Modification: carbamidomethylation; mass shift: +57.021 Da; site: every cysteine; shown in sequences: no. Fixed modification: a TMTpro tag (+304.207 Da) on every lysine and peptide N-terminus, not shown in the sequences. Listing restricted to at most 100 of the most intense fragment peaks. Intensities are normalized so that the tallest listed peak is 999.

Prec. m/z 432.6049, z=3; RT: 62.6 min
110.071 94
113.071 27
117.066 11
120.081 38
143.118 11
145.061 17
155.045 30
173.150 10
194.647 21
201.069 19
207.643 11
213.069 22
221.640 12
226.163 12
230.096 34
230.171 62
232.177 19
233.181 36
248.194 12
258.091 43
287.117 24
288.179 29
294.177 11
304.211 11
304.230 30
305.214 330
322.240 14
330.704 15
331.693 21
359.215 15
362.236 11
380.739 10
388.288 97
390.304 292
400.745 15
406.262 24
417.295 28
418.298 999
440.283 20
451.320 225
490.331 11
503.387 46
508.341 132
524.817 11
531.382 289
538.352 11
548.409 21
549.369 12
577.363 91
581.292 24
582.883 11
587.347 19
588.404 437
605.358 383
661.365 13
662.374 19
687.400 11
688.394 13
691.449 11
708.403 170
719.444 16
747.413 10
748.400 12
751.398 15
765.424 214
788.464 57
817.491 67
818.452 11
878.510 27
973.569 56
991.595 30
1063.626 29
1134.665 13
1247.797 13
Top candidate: LLGMS[Dehydrated]GK
How sure: 90%
Mods: dehydration on S5
Theoretical neutral mass: 1294.7928 Da
Precursor mass error: +0.0 ppm
Intensity explained: 68%
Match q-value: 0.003
Peak annotations: y1 at 451.320; y1²⁺ at 226.163; y2 at 508.341; y3 at 577.363; y4 at 708.403; y5 at 765.424; y6 at 878.510; b1 at 418.298; b2 at 531.382; b3 at 588.404; b4 at 719.444; b5 at 788.464; y2-H2O at 490.331; y5-H2O at 747.413; y5-NH3 at 748.400; a1 at 390.304; a2 at 503.387; a4 at 691.449; internal MS[Dehydrated] at 201.069; internal GMS[Dehydrated] at 258.091; intact tag at 305.214

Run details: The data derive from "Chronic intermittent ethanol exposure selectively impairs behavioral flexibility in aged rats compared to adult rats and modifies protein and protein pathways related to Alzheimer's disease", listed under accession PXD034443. The sample was sourced from Rattus norvegicus. Sample details: material: hippocampus; time: young adult (8 weeks old at start); tmt mix: ethanol gavage and water gavage rats; fraction: 23. The proteins were cleaved with trypsin. Data were collected on Q Exactive HF.